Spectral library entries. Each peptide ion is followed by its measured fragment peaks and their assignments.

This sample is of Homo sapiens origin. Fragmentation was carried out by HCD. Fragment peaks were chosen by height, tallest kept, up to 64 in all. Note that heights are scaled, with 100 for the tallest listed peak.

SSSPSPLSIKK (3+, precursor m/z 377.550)
	110.07 [22]
	120.08 [12]
	129.07 [16]
	129.10 [73] y1-H2O
	130.09 [40] y1-NH3
	136.08 [35]
	147.08 [28] a2
	147.11 [100] y1
	157.06 [13] b2-H2O
	157.10 [22] SP-CO internal
	166.06 [4]
	175.07 [15] b2
	175.12 [16]
	183.15 [4]
	185.09 [30] SP internal
	187.14 [4]
	197.13 [3]
	203.10 [13]
	203.12 [21]
	207.11 [13]
	217.13 [9]
	231.10 [15]
	231.12 [13]
	244.09 [6] b3-H2O
	245.13 [4]
	246.18 [10]
	249.16 [5]
	254.11 [4] SSP-H2O internal
	258.15 [14]
	272.13 [5] SSP internal
	273.13 [3]
	275.21 [14] y2
	276.16 [12]
	280.17 [4] SPL-H2O internal
	284.10 [5]
	298.18 [5] SPL internal
	301.13 [20]
	313.53 [15]
	319.14 [11]
	343.23 [14] y6++
	351.17 [6]
	361.20 [12]
	367.20 [4]
	386.75 [4] y7++
	388.29 [4] y3
	428.18 [4] b5-H2O
	435.27 [24] y8++
	440.21 [5]
	475.32 [28] y4
	478.80 [5] y9++
	480.28 [4]
	498.26 [4]
	500.73 [21]
	539.35 [4]
	588.41 [10] y5
	617.36 [5]
	627.30 [11]
	685.46 [45] y6
	715.36 [19]
	754.49 [4] y7-H2O
	756.34 [20]
	772.49 [20] y7
	869.54 [4] y8
	903.41 [12]
Assignment confidence: firm

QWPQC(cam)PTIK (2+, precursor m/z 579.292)
	120.08 [19]
	127.09 [12]
	129.07 [5]
	129.10 [13] y1-H2O
	130.06 [11]
	130.09 [11] y1-NH3
	132.08 [11]
	135.12 [11]
	136.08 [11]
	147.11 [22] y1
	156.08 [17]
	159.09 [20] imm(W)
	173.50 [8]
	175.09 [10]
	181.14 [9]
	187.09 [10]
	197.13 [5]
	198.12 [5]
	203.08 [12]
	223.16 [5]
	225.10 [13]
	226.12 [26]
	239.11 [8]
	242.13 [5]
	253.10 [7]
	260.20 [9] y2
	269.14 [65]
	270.12 [93]
	274.12 [21]
	280.11 [9]
	287.15 [60] a2
	294.18 [7]
	297.13 [34] b2-H2O
	341.13 [19] C(cam)PT-H2O internal
	345.16 [10]
	358.16 [9]
	359.14 [11] C(cam)PT internal
	361.25 [4] y3
	373.25 [10]
	386.15 [54] PQC(cam) internal
	413.23 [5]
	413.71 [10] y7-NH3++
	422.22 [22] y7++
	440.29 [10] y4-H2O
	454.21 [10]
	458.30 [60] y4
	566.24 [14]
	584.25 [14] PQC(cam)PT internal
	600.31 [4] y5-H2O
	601.30 [10] y5-NH3
	618.33 [49] y5
	622.31 [12]
	669.34 [13]
	679.33 [12]
	682.32 [11]
	697.34 [11] PQC(cam)PTI internal
	713.39 [58]
	719.36 [14]
	729.37 [16] y6-NH3
	746.38 [20] y6
	843.44 [100] y7
	862.37 [9]
	954.54 [8]
	955.52 [5]
Assignment confidence: firm

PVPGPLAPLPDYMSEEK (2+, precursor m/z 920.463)
	110.07 [2]
	120.08 [2]
	129.10 [2] y1-H2O
	130.09 [2] y1-NH3
	136.08 [3] imm(Y)
	147.11 [4] y1
	155.08 [6] PG internal
	156.08 [2]
	169.13 [12] a2
	183.15 [6] PL-CO internal
	197.13 [8] b2
	211.14 [7] PL internal
	235.12 [3]
	242.11 [4]
	244.16 [2]
	249.16 [3]
	252.13 [6] PGP internal
	253.13 [7]
	258.14 [2] y2-H2O
	260.20 [2]
	268.17 [2] GPL internal
	276.15 [3] y2
	282.18 [10] PLA internal
	294.18 [2] b3
	311.21 [4]
	337.22 [18]
	339.20 [5] GPLA internal
	351.20 [2] b4
	365.22 [20] PGPL internal
	373.21 [2]
	375.22 [2]
	376.15 [2] PDY internal
	391.23 [3]
	408.26 [30]
	418.24 [3]
	436.25 [72] PGPLA internal
	459.19 [2]
	492.23 [6] y4
	533.31 [3] PGPLAP internal
	623.27 [4] y5
	632.38 [4] b7
	640.30 [3] y11++
	640.79 [2]
	646.39 [7]
	717.33 [2] PLPDYM internal
	745.36 [8] y13++
	773.87 [2] y14++
	786.33 [8] y6
	822.40 [52] y15++
	858.47 [2]
	871.94 [3] y16++
	892.45 [4]
	993.48 [3]
	998.41 [25] y8
	1062.45 [3]
	1111.50 [3] y9
	1208.55 [100] y10
	1252.59 [4]
	1279.59 [17] y11
	1392.68 [2] y12
	1489.72 [5] y13
	1546.72 [3]
	1547.74 [3]
	1643.80 [6] y15
Assignment confidence: firm

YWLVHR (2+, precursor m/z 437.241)
	110.07 [1] imm(H)
	119.05 [1]
	130.07 [2]
	132.08 [3]
	136.08 [28] imm(Y)
	159.09 [4] imm(W)
	175.12 [13] y1
	185.16 [8] LV-CO internal
	187.09 [6]
	191.08 [31]
	213.16 [3] LV internal
	252.15 [1]
	272.18 [2]
	277.13 [1]
	295.15 [1] y2-NH3
	305.13 [2]
	312.18 [10] y2
	322.16 [34] a2
	333.12 [1]
	346.18 [1]
	350.15 [33] b2
	350.22 [1] LVH internal
	355.71 [1] y5++
	411.25 [28] y3
	463.23 [4] b3
	507.30 [2] y4-NH3
	524.33 [100] y4
	531.35 [1]
	642.38 [1]
	660.39 [8]
	690.36 [1]
	703.39 [1]
	710.41 [13] y5
	773.48 [1]
Assignment confidence: firm